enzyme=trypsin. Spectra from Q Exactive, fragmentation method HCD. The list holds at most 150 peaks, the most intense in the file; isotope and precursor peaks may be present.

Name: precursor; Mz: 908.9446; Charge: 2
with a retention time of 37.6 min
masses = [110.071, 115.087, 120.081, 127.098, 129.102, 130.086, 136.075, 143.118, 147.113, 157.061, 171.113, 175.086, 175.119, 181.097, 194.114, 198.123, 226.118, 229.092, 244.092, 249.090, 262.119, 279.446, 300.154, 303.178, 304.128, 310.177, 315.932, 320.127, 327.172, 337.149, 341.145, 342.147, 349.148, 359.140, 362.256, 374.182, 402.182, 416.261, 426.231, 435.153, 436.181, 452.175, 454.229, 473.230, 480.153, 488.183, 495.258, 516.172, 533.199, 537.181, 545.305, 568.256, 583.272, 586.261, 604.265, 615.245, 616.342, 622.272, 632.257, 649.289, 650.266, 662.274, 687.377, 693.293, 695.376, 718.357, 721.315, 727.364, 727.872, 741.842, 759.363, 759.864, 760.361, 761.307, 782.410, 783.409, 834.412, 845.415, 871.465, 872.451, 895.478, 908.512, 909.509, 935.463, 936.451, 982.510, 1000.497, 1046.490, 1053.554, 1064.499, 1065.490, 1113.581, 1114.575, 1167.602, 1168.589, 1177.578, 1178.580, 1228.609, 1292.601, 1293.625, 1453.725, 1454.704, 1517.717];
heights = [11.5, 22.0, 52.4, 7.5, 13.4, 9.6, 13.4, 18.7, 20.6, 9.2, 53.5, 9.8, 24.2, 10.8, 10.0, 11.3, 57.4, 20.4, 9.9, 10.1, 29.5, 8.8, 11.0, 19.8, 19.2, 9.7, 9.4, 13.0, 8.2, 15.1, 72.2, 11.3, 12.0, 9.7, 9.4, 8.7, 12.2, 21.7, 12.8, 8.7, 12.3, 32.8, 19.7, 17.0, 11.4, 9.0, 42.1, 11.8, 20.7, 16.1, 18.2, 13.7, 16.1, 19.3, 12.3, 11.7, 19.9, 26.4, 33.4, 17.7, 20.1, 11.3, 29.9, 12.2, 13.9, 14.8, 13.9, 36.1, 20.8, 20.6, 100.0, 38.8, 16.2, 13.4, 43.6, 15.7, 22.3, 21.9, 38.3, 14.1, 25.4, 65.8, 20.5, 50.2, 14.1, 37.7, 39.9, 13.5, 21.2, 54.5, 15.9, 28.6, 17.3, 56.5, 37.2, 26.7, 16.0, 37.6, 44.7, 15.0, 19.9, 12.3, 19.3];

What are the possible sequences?
VAEPQDLETM[+15.9949]AAELQR - 99%

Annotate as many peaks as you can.
a2 143.118 | b2 171.113 | y1 175.119 | b3 300.154 | y2 303.178 | int(TM[+15.9949]A) 320.127 | int(PQD) 341.145 | int(PQD)+i 342.147 | y3 416.261 | int(PQDL) 454.229 | y4 545.305 | int(PQDLE) 583.272 | y5 616.342 | b6-18 622.272 | y6 687.377 | y13-64(2+) 727.364 | y13-64(2+)+i 727.872 | y13(2+) 759.363 | y13(2+)+i 759.864 | y13(2+)+2i 760.361 | y7 834.412 | y8-64 871.465 | y8 935.463 | y9-64 1000.497 | y9-18 1046.490 | y9 1064.499 | y10-64 1113.581 | y10-64+i 1114.575 | y10 1177.578 | y10+i 1178.580 | y11-64 1228.609 | y11 1292.601 | y13-64 1453.725 | y13 1517.717

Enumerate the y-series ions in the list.
y1, y2, y3, y4, y5, y6, y7, y8, y9, y10, y11 and y13.

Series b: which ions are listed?
b2 and b3.

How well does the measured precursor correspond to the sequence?
Compared with the calculated m/z (908.9409), the error amounts to +4.1 ppm.